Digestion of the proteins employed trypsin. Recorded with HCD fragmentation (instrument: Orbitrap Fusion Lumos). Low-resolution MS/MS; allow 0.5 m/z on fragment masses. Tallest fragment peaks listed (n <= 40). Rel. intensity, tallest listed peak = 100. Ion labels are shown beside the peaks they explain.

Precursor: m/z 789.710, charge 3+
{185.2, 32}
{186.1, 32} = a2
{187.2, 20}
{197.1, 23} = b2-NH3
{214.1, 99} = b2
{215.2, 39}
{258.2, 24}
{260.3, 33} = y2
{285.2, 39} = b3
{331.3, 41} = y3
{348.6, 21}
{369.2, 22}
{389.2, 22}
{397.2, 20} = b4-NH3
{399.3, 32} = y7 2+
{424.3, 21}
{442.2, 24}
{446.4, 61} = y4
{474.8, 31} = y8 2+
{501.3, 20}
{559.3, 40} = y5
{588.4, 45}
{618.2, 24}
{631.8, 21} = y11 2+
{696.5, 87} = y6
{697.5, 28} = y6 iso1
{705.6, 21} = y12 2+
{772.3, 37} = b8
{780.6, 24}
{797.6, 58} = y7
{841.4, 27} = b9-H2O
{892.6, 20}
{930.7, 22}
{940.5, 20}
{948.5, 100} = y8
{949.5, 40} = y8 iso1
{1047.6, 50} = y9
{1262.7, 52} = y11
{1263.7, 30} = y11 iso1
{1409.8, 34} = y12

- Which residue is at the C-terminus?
  Lysine, i.e. K.

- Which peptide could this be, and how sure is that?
  VNAEGSVDSVFSQVC(triox)THLDALK, high, 90%